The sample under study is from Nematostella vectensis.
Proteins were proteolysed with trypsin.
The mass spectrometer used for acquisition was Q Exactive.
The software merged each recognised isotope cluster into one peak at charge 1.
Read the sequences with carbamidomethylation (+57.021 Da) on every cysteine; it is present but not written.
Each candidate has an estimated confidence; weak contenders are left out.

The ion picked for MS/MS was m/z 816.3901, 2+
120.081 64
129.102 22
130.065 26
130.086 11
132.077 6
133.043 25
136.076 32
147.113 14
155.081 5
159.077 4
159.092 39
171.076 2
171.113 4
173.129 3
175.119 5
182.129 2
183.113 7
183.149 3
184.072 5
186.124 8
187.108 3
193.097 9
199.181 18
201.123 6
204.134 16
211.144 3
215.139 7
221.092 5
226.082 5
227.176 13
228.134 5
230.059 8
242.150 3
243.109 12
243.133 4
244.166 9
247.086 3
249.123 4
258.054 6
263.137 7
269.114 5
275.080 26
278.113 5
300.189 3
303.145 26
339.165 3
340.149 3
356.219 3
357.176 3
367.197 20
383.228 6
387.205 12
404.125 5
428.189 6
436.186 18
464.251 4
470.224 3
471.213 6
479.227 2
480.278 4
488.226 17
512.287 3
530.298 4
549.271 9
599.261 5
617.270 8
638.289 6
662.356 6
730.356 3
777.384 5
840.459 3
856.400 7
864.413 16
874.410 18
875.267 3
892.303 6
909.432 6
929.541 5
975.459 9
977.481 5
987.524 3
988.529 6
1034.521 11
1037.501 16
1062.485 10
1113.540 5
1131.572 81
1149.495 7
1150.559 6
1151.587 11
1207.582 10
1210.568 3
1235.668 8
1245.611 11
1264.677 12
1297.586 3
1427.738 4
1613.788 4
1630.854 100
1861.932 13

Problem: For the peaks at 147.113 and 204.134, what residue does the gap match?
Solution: That is a gap of 57.021, so it matches glycine (G) (residue mass 57.021).

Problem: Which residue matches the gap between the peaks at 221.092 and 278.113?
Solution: The residue mass of glycine (G) is 57.021, which matches the gap of 57.021.

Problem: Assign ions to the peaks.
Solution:
y1: 147.113
y2: 204.134
y6: 638.289
y9: 909.432
y11: 1037.501
y13: 1207.582
b2: 221.092
b3: 278.113
y1-H2O: 129.102
y1-NH3: 130.086
y2-H2O: 186.124
y2-NH3: 187.108
a2: 193.097
imm. F: 120.081
imm. Y: 136.076

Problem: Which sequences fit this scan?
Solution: GYGFGLGAGTLSMDTGK (0.99)

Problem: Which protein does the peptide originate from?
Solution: Cysteine and glycine-rich protein (muscle Lim 1.2, I2G9D7), residues 71 to 87.